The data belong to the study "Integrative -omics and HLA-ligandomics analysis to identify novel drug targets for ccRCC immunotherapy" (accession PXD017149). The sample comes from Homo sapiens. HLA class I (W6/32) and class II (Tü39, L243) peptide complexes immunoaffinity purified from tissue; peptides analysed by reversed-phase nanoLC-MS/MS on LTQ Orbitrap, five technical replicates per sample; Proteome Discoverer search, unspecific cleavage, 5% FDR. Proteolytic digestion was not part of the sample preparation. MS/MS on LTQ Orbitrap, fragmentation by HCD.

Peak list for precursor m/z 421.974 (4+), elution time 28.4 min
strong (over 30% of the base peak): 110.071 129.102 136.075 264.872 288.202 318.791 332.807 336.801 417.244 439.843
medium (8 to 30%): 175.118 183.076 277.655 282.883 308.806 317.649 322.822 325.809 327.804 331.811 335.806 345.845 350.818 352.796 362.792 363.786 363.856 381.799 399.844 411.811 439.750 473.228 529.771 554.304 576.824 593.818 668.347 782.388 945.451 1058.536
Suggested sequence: AQEAVKLYNNHEIR
How sure: 0.99
Other possibilities: none close
Modified residues: none; Chemical formula: C73H117N23O23; Theoretical neutral mass: 1683.8693 Da; Bonds covered: 9 of 13; Protein match: Heterogeneous nuclear ribonucleoprotein Q (SYNCRIP, O60506); Species: Homo sapiens; Observed mass: 1683.867 Da
Assigned peaks:
110.07,imm(H)
136.08,imm(Y)
175.12,y1
183.08,b2-17
277.66,y4(2+)
288.20,y2
417.24,y3
473.23,y7(2+)
529.77,y8(2+)
554.30,y4
593.82,y9(2+)
668.35,y5
782.39,y6
945.45,y7
1058.54,y8